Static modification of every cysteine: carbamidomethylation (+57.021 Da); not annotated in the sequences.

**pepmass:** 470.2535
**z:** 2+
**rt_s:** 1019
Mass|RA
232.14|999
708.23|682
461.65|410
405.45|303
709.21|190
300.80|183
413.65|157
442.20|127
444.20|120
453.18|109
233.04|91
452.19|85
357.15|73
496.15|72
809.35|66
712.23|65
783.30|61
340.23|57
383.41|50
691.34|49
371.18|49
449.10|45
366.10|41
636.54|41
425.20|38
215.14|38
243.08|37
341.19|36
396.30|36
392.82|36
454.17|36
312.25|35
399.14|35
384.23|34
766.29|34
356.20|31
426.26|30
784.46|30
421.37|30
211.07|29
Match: LPERPDGR
Assignment confidence: 0.99
PTMs: none | Elemental formula: C39H66N14O13 | Theoretical neutral mass: 938.4934 Da | Precursor error: -1.0 ppm | Explained intensity: 67% | Cleavages seen: 5 of 7 | Protein: Ferri-bacillibactin esterase BesA (besA, O32102) | Protein positions: 116-123 | Species: Bacillus subtilis | Order not fixed by the main ion series: P5-D6, G7-R8
Peak identities:
232.14	y2
708.23	b6
461.65	precursor-H2O²⁺
709.21	b6 iso1
300.80	y5²⁺
413.65	y7²⁺
444.20	y4
496.15	b4
809.35	y7-NH3
712.23	y6-NH3
340.23	b3
691.34	b6-NH3
215.14	y2-NH3
312.25	a3
211.07	b2

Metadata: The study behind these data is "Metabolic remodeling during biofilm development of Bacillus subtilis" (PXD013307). Sample organism: Bacillus subtilis subsp. subtilis NCIB 3610 = ATCC 6051 = DSM 10. Experimental condition: strain: NCIB 3610; material: pellicle biofilm cells; time: 32 h. Digest: trypsin. These are HCD spectra. Fragment m/z values are accurate only to about 0.5.